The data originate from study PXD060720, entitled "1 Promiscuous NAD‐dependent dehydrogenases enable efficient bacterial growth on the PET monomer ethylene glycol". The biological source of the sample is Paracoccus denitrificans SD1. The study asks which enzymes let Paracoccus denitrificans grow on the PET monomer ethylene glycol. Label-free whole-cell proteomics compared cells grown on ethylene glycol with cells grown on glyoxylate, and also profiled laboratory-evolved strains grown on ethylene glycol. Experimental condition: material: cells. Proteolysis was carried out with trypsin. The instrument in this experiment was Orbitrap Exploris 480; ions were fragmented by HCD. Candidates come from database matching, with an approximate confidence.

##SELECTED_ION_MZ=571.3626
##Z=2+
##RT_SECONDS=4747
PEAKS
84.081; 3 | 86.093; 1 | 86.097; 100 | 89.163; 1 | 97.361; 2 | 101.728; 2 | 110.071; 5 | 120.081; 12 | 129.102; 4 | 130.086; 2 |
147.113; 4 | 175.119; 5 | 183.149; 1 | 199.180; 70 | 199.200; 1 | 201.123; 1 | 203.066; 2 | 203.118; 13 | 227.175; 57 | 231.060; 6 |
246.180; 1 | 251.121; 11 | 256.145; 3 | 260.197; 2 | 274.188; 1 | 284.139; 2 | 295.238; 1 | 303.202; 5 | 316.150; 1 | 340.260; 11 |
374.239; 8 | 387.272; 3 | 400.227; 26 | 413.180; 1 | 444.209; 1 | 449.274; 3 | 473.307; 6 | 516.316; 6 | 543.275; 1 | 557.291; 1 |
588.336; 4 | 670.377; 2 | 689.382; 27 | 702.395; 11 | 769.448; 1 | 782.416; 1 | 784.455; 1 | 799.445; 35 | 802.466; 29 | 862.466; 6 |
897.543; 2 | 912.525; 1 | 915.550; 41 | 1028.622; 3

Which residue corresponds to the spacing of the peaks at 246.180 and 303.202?
The observed gap, 57.022, agrees with the residue mass of glycine (G), 57.021.

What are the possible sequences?
LLLLTDVAGVK 0.99

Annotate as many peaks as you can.
147.11,y1
246.18,y2
303.20,y3
374.24,y4
473.31,y5
588.34,y6
689.38,y7
802.47,y8
915.55,y9
227.18,b2
340.26,b3
129.10,y1-H2O
130.09,y1-NH3
784.46,y8-H2O
897.54,y9-H2O
449.27,y9-H2O++
199.18,a2
316.15,internal TDV
84.08,immonium K-NH3
86.10,immonium L/I

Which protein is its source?
Acetylglutamate kinase (argB, A1B0E7), residues 204 to 214.

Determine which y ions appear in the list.
y1, y2, y3, y4, y5, y6, y7, y8 and y9.

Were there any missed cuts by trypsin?
None were missed.

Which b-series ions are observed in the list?
b2 and b3.